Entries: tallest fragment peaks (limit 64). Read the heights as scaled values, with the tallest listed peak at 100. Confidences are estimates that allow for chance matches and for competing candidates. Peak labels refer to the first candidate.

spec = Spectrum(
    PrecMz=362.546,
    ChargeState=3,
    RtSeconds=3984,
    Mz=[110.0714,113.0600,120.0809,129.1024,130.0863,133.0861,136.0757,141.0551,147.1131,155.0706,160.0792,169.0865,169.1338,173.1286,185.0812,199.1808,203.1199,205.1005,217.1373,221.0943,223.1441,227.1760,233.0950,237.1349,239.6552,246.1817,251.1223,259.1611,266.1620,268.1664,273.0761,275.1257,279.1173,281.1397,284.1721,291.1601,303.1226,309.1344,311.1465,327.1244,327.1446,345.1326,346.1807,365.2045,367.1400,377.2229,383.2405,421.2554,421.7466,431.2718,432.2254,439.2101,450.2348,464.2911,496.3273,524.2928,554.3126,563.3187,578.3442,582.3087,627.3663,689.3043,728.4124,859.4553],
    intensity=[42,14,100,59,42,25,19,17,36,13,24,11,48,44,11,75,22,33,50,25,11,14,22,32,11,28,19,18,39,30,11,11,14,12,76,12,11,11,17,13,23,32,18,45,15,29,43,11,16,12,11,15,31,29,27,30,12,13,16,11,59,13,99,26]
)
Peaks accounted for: y1 +K (147.1131), y2 +H (284.1721), y3 +V (383.2405), y4 +I (496.3273), y5 +M (627.3663), y6 +T (728.4124), y7 +M (859.4553), b2 +II (227.1760), y1-H2O (129.1024), y1-NH3 (130.0863), y2-H2O (266.1620), a2 (199.1808), IMT internal (346.1807), imm(H) (110.0714)
Proposed sequence: IIMTMIVHK, 0.99
Formula: C49H88N12O11S2; Matched intensity: 37%; Backbone bonds with an ion: 7 of 8; Residues whose order the peaks leave open: none
Likely co-fragmented peptide: GTKYIFMVK (3+, m/z 362.87): y2 (246.1817), y3 (377.2229), b4 (450.2348), y4 (524.2928), b5 (563.3187)

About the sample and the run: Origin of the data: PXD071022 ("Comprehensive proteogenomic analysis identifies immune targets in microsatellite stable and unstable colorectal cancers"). Sample species: Homo sapiens. The sample: material: primary tumor tissue (colon); clinical group: gastrointestinal stromal tumor; extract: HLA class I peptides (W6/32 immunoprecipitation). Proteolytic digestion was not part of the sample preparation. MS instrument: Orbitrap Ascend.